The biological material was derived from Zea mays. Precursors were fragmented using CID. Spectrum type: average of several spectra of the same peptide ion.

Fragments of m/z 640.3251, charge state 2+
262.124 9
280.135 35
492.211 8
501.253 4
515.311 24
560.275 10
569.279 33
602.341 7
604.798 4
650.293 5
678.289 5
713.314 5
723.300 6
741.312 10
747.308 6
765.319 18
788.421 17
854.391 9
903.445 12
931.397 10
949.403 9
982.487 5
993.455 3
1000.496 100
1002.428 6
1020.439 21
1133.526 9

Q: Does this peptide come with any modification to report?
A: Negative.

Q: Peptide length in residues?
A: 12 residues long.

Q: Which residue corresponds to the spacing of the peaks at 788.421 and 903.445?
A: Observed difference: 115.024. Matching residue: aspartate (D). Residue mass: 115.027.

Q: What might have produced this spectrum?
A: AAHPDWSPSAIK [firm]

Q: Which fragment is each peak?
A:
- y5, 515.311
- y6 +S, 602.341
- y7 +W, 788.421
- y8 +D, 903.445
- y9 +P, 1000.496
- y10^2 +H, 569.279
- y11^2 +A, 604.798
- b3 +AAH, 280.135
- b5 +PD, 492.211
- b6 +W, 678.289
- b7 +S, 765.319
- b9 +PS, 949.403
- b10 +A, 1020.439
- b11 +I, 1133.526
- y9-18, 982.487
- y10-18^2, 560.275
- b3-18, 262.124
- b7-18, 747.308
- b9-18, 931.397
- b10-18, 1002.428
- a6, 650.293

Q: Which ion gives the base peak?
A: Assignment for m/z 1000.496: y9, i.e. the last 9 residues (PDWSPSAIK), charge 1+.